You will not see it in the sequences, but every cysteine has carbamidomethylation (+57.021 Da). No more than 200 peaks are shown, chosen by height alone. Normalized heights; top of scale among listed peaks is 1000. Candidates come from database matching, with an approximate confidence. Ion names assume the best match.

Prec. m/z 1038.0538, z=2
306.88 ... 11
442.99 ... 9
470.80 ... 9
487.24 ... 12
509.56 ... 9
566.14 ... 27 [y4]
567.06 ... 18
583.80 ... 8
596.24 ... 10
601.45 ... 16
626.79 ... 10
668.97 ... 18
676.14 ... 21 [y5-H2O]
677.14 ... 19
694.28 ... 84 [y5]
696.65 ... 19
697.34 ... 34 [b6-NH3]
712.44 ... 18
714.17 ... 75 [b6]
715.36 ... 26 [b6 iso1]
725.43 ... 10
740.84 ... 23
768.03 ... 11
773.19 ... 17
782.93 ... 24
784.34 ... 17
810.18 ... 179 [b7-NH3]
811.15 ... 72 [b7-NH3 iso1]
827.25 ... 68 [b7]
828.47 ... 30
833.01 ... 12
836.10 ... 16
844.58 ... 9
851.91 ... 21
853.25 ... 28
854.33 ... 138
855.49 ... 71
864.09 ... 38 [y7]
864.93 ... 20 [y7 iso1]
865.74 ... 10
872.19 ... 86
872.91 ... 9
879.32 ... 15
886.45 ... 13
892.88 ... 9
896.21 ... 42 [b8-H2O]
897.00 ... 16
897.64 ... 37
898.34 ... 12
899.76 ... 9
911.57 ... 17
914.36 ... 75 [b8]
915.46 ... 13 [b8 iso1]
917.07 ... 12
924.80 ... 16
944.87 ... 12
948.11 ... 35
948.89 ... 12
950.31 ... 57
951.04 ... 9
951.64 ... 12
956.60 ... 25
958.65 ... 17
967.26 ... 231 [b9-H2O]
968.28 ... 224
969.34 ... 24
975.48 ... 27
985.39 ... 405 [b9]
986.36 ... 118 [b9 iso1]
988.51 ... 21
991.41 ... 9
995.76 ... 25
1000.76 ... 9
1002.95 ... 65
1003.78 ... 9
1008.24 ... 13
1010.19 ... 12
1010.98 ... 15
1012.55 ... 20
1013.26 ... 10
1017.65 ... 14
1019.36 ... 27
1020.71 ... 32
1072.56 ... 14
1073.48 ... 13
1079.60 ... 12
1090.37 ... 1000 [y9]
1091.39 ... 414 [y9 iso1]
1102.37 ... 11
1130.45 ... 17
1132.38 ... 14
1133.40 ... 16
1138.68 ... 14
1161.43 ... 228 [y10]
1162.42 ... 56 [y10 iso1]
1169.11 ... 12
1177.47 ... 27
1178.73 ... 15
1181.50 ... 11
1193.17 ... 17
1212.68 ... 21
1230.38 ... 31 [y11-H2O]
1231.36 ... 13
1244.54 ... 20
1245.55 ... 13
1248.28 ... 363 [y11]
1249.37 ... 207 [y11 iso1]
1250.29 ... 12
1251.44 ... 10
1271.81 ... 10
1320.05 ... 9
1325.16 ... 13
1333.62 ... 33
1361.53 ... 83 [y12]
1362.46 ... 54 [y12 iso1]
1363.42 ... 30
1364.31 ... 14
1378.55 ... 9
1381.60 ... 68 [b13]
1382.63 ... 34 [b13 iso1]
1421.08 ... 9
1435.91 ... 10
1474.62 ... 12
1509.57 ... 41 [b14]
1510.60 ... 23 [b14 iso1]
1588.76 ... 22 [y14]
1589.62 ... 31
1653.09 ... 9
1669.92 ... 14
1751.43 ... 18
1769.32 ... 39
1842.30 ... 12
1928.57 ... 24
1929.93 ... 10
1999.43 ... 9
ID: IIFLNLISAPEGIQCVCK
Posterior probability: 0.99
Precursor mass error: -1.2 ppm | Intensity explained: 65%

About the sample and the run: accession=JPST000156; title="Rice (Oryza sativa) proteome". organism=Oryza sativa. Conditions of this sample: material: undifferentiated cultured cells; extract: tryptic digest; fraction: IEF fraction 4. Proteins were cut into peptides with trypsin. The mass spectrometer used for acquisition was LTQ Orbitrap. The fragment scans are low resolution (about ±0.5 m/z).